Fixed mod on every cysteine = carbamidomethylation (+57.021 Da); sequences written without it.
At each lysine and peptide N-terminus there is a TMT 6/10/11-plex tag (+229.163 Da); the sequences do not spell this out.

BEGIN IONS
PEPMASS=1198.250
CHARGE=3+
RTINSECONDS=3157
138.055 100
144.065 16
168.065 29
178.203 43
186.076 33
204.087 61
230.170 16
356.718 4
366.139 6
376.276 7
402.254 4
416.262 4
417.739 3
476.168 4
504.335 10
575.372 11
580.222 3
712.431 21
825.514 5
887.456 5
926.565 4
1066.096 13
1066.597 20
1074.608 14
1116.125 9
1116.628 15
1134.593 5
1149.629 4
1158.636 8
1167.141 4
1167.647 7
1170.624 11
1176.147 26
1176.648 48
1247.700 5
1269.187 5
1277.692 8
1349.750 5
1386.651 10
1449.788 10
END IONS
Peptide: LENITTGTYTIHAQK carrying about 1445 Da of N-glycan of unsettled composition
How sure: very likely
Peak annotations: {"138.055": "ox HexNAc fragment", "144.065": "ox HexNAc fragment", "168.065": "ox HexNAc-2H2O", "186.076": "ox HexNAc-H2O", "204.087": "ox HexNAc", "230.170": "tag ion", "356.718": "y4^2+", "366.139": "ox HexHexNAc", "376.276": "y1", "504.335": "y2", "575.372": "y3", "712.431": "y4", "825.514": "y5", "926.565": "y6", "1074.608": "Y0^2+", "1176.147": "Y1^2+", "1176.648": "Y1^2+ isotope", "1247.700": "y9", "1277.692": "Y2^2+", "1449.788": "y11"}

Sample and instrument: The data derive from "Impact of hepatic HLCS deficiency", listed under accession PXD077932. The sample originates from Mus musculus. Sample conditions: run type: fraction series; material: liver; genotype: Hlcs floxed; time: 24 h fasted; tmt mix: eGFP-injected control and iCre-injected Hlcs liver knockout; fraction: 7. The protease used was trypsin. MS/MS on Orbitrap Fusion Lumos, fragmentation by HCD.